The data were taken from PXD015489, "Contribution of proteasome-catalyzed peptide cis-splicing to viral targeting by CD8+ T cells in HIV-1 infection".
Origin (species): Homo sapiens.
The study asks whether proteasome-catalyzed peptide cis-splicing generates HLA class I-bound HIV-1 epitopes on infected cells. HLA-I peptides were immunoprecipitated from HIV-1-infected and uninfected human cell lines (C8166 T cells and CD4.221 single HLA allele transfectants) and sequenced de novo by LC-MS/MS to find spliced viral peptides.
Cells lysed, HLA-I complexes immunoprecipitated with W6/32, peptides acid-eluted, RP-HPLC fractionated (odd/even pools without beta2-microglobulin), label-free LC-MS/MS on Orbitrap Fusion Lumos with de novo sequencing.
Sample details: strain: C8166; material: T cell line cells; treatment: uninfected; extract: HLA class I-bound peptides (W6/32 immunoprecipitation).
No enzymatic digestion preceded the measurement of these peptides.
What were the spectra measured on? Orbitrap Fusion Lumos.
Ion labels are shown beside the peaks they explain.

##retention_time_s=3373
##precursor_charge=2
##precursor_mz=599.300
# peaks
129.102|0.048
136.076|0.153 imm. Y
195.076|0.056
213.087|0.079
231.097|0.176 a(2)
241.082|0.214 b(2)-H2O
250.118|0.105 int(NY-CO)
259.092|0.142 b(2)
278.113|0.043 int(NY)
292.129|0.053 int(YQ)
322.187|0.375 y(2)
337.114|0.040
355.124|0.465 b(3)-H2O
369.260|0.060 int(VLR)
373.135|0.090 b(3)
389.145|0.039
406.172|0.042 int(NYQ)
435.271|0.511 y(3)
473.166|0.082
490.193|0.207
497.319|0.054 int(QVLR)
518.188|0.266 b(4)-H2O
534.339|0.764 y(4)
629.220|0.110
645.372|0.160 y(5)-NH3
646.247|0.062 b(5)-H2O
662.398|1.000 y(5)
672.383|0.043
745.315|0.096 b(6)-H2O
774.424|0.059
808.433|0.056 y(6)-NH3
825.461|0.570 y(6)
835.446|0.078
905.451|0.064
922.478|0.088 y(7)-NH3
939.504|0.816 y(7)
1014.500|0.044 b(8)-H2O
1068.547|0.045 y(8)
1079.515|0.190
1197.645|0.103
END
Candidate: EENYQVLRF
Estimated probability: 99%
PTMs: none; Elemental formula: C54H80N14O17; Explained intensity: 84%; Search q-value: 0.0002; Protein: Rho GTPase-activating protein 1 (ARHGAP1, Q07960); Taxon: Homo sapiens